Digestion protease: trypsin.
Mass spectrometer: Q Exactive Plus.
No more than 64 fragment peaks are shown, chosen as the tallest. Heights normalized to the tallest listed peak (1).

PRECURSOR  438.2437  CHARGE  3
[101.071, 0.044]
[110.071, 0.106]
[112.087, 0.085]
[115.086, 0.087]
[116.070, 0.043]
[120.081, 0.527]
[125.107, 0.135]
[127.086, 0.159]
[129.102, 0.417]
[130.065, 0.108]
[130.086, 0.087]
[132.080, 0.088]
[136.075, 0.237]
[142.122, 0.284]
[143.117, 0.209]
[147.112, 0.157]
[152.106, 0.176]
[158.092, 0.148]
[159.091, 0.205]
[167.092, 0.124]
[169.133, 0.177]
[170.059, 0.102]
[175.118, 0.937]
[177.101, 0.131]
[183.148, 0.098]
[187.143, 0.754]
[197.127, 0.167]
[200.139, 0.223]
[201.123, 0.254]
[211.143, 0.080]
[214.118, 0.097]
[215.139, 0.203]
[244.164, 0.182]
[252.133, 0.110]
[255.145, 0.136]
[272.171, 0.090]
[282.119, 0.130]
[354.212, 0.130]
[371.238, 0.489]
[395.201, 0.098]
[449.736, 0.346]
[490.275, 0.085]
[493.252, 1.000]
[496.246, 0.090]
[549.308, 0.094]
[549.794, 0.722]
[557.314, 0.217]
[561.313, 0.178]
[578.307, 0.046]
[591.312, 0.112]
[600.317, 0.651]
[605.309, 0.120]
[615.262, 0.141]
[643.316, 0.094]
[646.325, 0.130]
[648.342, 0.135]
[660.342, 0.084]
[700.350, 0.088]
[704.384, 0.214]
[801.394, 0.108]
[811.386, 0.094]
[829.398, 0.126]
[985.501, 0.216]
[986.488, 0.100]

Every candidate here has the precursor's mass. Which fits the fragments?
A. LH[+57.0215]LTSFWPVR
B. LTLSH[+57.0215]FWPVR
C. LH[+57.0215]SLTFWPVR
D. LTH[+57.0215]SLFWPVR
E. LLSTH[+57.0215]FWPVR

B

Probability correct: 0.90
Interpreted peaks: 110.071: immonium H, 112.087: immonium R-NH3, 120.081: immonium F, 158.092: y1-NH3, 159.091: immonium W, 175.118: y1, 187.143: a2, 197.127: b2-H2O, 201.123: internal LS, 215.139: b2, 282.119: internal SH[+57.0215], 354.212: y3-NH3, 371.238: y3, 395.201: internal LSH[+57.0215], 449.736: y6^2, 493.252: y7^2, 496.246: internal TLSH[+57.0215], 549.794: y8^2, 557.314: y4, 591.312: y9-H2O^2, 600.317: y9^2, 615.262: internal SH[+57.0215]FW, 704.384: y5, 985.501: y7